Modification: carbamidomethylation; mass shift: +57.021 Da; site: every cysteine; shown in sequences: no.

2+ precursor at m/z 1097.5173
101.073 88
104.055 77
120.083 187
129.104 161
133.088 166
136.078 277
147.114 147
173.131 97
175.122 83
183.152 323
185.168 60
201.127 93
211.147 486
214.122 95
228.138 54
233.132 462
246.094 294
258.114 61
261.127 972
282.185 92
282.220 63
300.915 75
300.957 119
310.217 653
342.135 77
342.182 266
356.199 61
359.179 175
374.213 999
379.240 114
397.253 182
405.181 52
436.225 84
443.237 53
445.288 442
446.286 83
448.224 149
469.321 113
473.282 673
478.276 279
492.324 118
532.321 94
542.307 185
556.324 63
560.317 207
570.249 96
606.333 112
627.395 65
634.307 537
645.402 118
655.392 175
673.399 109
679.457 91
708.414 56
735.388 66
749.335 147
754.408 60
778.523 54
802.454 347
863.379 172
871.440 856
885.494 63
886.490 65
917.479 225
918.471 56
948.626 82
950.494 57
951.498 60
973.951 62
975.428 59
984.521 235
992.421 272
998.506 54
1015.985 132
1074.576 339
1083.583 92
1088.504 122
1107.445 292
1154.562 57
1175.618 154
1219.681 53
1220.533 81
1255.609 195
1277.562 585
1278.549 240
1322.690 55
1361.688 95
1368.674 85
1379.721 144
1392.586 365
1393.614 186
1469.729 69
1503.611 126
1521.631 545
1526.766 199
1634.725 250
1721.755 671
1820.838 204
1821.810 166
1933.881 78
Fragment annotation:
y_1 147.11
y_4 448.22
y_5 634.31
y_6 749.34
y_7 863.38
y_8 992.42
y_9 1107.45
y_10 1220.53
y_11 1277.56
y_12 1392.59
y_13 1521.63
y_14 1634.73
y_15 1721.76
y_16 1820.84
y_18^2+ 1015.99
b_2 261.13
b_3 374.21
b_4 473.28
b_5 560.32
b_6 673.40
b_7 802.45
b_8 917.48
y_1-18 129.10
y_13-18 1503.61
b_3-18 356.20
b_5-18 542.31
b_6-18 655.39
a_2 233.13
a_4 445.29
a_5 532.32
a_6 645.40
parent-18^2+ 1088.50
internal-SI-28 173.13
internal-PI-28 183.15
internal-SI 201.13
internal-PI 211.15
internal-PIV 310.22
F immonium 120.08
Y immonium 136.08
Peptide call: YPIVSIEDGLDENDWD[Dehydrated]GFK
Probability: 0.85
Also possible: another sequence or form [0.15]
Elemental formula: C100H140N22O34; Theoretical neutral mass: 2192.9902 Da; Precursor mass error: +13.6 ppm; Matched intensity: 62%; Bonds covered: 16 of 18; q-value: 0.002; Neutral mass: 2193.020 Da

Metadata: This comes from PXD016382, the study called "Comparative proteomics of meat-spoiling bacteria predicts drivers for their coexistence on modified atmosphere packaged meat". Conditions of this sample: material: bacterial cells; medium: meat simulation medium; time: exponential growth phase. Cleavage enzyme: trypsin. Which instrument and fragmentation? Q Exactive HF-X and HCD.